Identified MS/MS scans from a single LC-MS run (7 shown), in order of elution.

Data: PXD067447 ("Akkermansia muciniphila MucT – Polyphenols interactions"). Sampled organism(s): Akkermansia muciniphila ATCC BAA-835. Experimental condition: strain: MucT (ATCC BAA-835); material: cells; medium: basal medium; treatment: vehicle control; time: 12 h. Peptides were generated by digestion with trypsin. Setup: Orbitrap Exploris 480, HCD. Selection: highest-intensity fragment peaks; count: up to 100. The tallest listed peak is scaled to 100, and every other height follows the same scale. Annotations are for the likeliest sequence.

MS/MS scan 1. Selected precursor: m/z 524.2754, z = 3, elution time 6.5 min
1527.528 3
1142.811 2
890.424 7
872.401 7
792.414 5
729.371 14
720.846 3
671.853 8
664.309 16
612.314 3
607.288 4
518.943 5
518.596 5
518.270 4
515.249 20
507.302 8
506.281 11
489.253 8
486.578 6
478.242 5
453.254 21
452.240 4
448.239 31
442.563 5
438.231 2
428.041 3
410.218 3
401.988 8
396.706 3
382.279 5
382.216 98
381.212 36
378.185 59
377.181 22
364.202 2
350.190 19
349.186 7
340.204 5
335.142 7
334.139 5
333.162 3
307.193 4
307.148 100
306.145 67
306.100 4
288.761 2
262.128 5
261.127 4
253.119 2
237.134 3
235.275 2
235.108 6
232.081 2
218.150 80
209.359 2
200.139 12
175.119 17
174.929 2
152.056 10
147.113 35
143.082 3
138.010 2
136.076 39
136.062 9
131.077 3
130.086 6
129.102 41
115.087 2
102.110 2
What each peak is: 175.119 (y1); 478.242 (y4); 607.288 (y5); 664.309 (y6); 792.414 (y7); 396.706 (y7 2+); 671.853 (y11 2+); 448.239 (y11 3+); 729.371 (y12 2+); 486.578 (y12 3+); 720.846 (y12-NH3 2+); 381.212 (b6-H2O 2+); 518.270 (precursor-H2O 3+); 518.596 (precursor-NH3 3+)
What it could be:
* IDKRHEKGEMTAR, probability 90%
Formula: C64H111N23O21S | Error: -0.1 ppm

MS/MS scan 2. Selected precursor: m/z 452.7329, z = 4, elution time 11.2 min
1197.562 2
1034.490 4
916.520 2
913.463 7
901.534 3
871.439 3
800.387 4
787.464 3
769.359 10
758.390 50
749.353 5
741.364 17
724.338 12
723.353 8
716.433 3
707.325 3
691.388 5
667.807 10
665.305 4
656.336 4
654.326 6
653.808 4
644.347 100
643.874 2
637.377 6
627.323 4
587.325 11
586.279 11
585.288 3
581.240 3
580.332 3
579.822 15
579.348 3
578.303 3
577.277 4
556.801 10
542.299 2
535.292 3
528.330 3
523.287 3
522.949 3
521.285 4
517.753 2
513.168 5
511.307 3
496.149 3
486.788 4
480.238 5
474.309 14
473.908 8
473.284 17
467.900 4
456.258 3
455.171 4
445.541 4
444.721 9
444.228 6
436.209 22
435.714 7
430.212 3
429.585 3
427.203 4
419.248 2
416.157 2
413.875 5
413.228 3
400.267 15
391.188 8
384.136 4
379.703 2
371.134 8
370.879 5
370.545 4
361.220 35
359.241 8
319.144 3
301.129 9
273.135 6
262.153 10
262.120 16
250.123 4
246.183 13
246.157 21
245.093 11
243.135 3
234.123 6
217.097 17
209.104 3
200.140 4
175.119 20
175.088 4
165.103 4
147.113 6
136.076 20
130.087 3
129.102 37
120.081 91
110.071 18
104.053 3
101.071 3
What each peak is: 175.119 (y1); 262.153 (y2); 361.220 (y3); 474.309 (y4); 301.129 (b2); 480.238 (b8 2+); 586.279 (b10 2+); 391.188 (b10 3+); 667.807 (b11 2+); 445.541 (b11 3+); 577.277 (b10-H2O 2+); 273.135 (a2); 110.071 (imm H); 136.076 (imm Y)
What it could be:
* HYSGTRKEPDYLVSR, probability 99%
Formula: C79H122N24O25 | Error: +0.7 ppm

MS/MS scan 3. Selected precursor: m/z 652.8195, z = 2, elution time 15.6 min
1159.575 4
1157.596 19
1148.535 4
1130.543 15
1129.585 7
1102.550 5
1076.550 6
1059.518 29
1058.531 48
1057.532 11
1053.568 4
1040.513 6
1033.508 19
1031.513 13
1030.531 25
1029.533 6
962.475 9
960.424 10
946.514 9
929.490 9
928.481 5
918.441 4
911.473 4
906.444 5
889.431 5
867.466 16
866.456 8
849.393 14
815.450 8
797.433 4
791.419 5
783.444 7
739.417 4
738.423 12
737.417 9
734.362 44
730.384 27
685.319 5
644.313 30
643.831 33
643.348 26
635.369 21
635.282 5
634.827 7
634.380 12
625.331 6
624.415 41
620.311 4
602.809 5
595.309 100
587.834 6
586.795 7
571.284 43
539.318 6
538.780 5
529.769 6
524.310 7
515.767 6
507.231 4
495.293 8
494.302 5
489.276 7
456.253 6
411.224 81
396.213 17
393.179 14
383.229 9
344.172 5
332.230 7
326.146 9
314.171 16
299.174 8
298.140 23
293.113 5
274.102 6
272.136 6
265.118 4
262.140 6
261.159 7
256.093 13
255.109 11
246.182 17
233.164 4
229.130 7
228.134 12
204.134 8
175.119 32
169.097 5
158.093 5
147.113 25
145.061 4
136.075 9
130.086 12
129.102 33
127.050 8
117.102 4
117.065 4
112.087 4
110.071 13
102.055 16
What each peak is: 175.119 (y1); 489.276 (y5); 620.311 (y6); 734.362 (y7); 849.393 (y8); 962.475 (y9); 1033.508 (y10); 595.309 (y11 2+); 272.136 (b2); 456.253 (b4); 571.284 (b5); 685.319 (b6); 960.424 (b9); 1130.543 (b11); 158.093 (y1-NH3); 229.130 (y2-NH3); 586.795 (y11-NH3 2+); 255.109 (b2-NH3); 326.146 (b3-NH3); 644.313 (precursor-NH3 2+); 228.134 (int(GVA)); 112.087 (imm R-NH3)
What it could be:
* DRALDNMSGVAR, probability 90%
Formula: C51H89N19O19S | Error: -4.5 ppm
Looks chimeric with: GSEYELEYKGK, 2+, precursor 651.81. Ions: 145.061 (b2); 147.113 (y1); 204.134 (y2); 274.102 (b3); 332.230 (y3); 495.293 (y4); 737.417 (y6); 866.456 (y7); 1029.533 (y8)

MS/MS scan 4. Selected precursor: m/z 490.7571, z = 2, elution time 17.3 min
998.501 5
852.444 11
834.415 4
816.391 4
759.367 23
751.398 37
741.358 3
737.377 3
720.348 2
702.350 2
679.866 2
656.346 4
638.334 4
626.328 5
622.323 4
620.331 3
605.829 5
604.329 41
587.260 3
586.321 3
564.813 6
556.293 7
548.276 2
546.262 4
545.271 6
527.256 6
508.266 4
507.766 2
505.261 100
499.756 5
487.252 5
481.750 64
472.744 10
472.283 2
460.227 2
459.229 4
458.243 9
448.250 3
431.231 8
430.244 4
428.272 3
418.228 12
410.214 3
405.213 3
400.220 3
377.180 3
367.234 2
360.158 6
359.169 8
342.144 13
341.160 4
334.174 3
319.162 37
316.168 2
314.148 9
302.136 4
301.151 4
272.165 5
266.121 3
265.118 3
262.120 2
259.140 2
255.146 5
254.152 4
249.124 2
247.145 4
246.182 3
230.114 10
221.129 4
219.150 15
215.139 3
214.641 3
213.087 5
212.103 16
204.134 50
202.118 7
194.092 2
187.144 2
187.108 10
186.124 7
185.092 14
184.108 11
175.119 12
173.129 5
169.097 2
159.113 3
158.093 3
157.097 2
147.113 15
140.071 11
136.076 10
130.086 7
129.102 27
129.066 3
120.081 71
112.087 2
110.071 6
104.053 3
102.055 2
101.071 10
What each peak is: 147.113 (y1); 204.134 (y2); 319.162 (y3); 418.228 (y4); 505.261 (y5); 604.329 (y6); 751.398 (y7); 852.444 (y8); 230.114 (b2); 377.180 (b3); 129.102 (y1-H2O); 130.086 (y1-NH3); 186.124 (y2-H2O); 187.108 (y2-NH3); 301.151 (y3-H2O); 302.136 (y3-NH3); 400.220 (y4-H2O); 487.252 (y5-H2O); 586.321 (y6-H2O); 212.103 (b2-H2O); 213.087 (b2-NH3); 359.169 (b3-H2O); 360.158 (b3-NH3); 458.243 (b4-H2O); 545.271 (b5-H2O); 759.367 (b7-H2O); 816.391 (b8-H2O); 101.071 (a1); 202.118 (a2); 481.750 (precursor-H2O 2+); 219.150 (int(FV-CO)); 221.129 (int(TF-CO)); 247.145 (int(FV)); 249.124 (int(TF)); 316.168 (int(FVS-H2O)); 334.174 (int(FVS)); 120.081 (imm F)
What it could be:
* QTFVSVDGK, probability 99%
Formula: C43H69N11O15 | Error: +2.2 ppm

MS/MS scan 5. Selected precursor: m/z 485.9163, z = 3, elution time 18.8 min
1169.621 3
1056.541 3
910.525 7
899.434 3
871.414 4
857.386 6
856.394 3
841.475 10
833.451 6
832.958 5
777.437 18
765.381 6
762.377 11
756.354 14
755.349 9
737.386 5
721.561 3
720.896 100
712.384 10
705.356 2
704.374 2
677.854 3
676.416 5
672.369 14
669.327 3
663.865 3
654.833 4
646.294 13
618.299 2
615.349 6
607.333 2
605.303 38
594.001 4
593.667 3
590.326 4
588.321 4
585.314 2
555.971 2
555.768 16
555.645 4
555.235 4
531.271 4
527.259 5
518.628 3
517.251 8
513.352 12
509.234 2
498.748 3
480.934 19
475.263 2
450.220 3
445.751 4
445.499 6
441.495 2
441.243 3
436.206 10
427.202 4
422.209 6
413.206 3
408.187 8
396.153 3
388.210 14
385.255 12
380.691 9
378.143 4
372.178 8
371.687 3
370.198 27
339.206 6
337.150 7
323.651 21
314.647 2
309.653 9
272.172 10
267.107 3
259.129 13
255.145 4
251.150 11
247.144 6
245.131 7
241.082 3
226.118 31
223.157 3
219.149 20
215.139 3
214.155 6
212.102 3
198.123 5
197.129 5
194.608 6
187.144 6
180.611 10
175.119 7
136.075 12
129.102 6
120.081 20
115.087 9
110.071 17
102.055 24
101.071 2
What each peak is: 175.119 (y1); 590.326 (y6); 705.356 (y7); 762.377 (y8); 899.434 (y9); 450.220 (y9 2+); 498.748 (y10 2+); 527.259 (y11 2+); 555.768 (y12 2+); 605.303 (y13 2+); 654.833 (y14 2+); 247.144 (b2); 219.149 (a2); 110.071 (imm H); 120.081 (imm F)
What it could be:
* FVVGGPHGDSGLTGR, probability 99%
Formula: C63H98N20O20 | Error: +0.3 ppm
Looks chimeric with: HLHEEPQIPNYRPHYKLPR, 5+, precursor 485.66. Ions: 251.150 (b2); 272.172 (y2); 385.255 (y3); 388.210 (b3); 513.352 (y4); 517.251 (b4); 646.294 (b5); 676.416 (y5); 910.525 (y7)

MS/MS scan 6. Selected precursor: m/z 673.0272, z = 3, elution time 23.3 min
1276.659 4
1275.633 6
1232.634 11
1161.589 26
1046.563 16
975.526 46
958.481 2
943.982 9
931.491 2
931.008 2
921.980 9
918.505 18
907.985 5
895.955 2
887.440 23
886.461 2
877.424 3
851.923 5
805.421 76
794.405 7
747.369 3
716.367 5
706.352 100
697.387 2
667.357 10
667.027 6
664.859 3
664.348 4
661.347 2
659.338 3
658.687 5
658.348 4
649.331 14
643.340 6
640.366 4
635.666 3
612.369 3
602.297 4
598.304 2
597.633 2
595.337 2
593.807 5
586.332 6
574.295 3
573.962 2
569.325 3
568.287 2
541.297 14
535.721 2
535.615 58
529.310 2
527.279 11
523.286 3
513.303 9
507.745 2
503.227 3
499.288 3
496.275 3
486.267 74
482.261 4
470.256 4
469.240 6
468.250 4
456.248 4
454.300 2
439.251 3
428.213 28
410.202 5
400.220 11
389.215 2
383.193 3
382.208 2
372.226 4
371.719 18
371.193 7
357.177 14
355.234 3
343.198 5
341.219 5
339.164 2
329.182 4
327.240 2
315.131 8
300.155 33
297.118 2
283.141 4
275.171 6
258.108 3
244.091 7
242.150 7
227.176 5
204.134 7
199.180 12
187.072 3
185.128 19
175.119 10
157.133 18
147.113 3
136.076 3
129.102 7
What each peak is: 175.119 (y1); 529.310 (y5); 586.332 (y6); 371.719 (y7 2+); 593.807 (y11 2+); 643.340 (y12 2+); 573.962 (y15 3+); 895.955 (y16 2+); 597.633 (y16 3+); 227.176 (b2); 1275.633 (b11); 716.367 (b12 2+); 886.461 (b16 2+); 921.980 (b17 2+); 794.405 (y14-NH3 2+); 851.923 (y15-NH3 2+); 887.440 (y16-NH3 2+); 943.982 (y17-NH3 2+); 456.248 (b8-NH3 2+); 199.180 (a2); 667.027 (precursor-H2O 3+); 667.357 (precursor-NH3 3+); 136.076 (imm Y); 574.295 (y15 3+ isotope)
What it could be:
* ILADYRVPMTDRGPSVAR, probability 90%
Formula: C87H145N27O26S | Error: +1.1 ppm
Looks chimeric with: IADAGLVGYPNAGK, 2+, precursor 673.36. Ions: 147.113 (y1); 185.128 (b2); 204.134 (y2); 275.171 (y3); 300.155 (b3); 371.193 (b4); 389.215 (y4); 428.213 (b5); 486.267 (y5); 541.297 (b6); 640.366 (b7); 649.331 (y6); 697.387 (b8); 706.352 (y7); 805.421 (y8); 918.505 (y9); 975.526 (y10); 1046.563 (y11); 1161.589 (y12); 1232.634 (y13)

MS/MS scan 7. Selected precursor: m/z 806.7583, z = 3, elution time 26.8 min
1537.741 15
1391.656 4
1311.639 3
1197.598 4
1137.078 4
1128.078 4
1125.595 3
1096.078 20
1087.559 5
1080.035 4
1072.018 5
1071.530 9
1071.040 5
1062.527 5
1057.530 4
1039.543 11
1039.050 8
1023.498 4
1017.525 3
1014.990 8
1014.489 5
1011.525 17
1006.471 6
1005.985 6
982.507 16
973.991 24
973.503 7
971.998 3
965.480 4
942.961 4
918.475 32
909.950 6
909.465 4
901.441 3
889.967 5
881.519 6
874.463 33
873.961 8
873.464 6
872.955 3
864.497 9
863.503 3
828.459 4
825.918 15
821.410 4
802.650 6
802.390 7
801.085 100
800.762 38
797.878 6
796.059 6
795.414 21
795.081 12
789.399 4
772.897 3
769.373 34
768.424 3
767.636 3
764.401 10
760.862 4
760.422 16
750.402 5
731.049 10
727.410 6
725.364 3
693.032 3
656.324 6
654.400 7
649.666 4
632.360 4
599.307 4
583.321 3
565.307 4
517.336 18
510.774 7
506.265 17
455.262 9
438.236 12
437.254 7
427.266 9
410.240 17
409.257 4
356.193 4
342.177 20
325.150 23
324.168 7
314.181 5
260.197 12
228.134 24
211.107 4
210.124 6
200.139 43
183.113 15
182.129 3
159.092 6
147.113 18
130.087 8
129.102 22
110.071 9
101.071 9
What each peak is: 147.113 (y1); 260.197 (y2); 517.336 (y5); 632.360 (y6); 760.422 (y8); 874.463 (y9); 1011.525 (y10); 506.265 (y10 2+); 1197.598 (y11); 599.307 (y11 2+); 1311.639 (y12); 656.324 (y12 2+); 1537.741 (y14); 769.373 (y14 2+); 825.918 (y15 2+); 889.967 (y16 2+); 918.475 (y17 2+); 982.507 (y18 2+); 1039.050 (y19 2+); 693.032 (y19 3+); 1096.078 (y20 2+); 731.049 (y20 3+); 228.134 (b2); 342.177 (b3); 455.262 (b4); 583.321 (b5); 881.519 (b8); 772.897 (b13 2+); 1023.498 (b19 2+); 1080.035 (b20 2+); 129.102 (y1-H2O); 130.087 (y1-NH3); 760.862 (y14-NH3 2+); 909.465 (y17-H2O 2+); 909.950 (y17-NH3 2+); 973.503 (y18-H2O 2+); 973.991 (y18-NH3 2+); 1087.559 (y20-NH3 2+); 1137.078 (y21-NH3 2+); 210.124 (b2-H2O); 211.107 (b2-NH3); 324.168 (b3-H2O); 325.150 (b3-NH3); 437.254 (b4-H2O); 438.236 (b4-NH3); 565.307 (b5-H2O); 863.503 (b8-H2O); 864.497 (b8-NH3); 821.410 (b14-NH3 2+); 942.961 (b17-NH3 2+); 1014.489 (b19-H2O 2+); 1014.990 (b19-NH3 2+); 1071.040 (b20-H2O 2+); 1071.530 (b20-NH3 2+); 1128.078 (b21-NH3 2+); 101.071 (a1); 200.139 (a2); 314.181 (a3); 427.266 (a4); 800.762 (precursor-H2O 3+); 801.085 (precursor-NH3 3+); 356.193 (int(NIQ)); 110.071 (imm H); 159.092 (imm W); 1039.543 (y19 2+ isotope)
What it could be:
* QVNIQGKLPENWHNGADGSLLK, probability 99%
Formula: C106H168N32O33 | Error: +3.3 ppm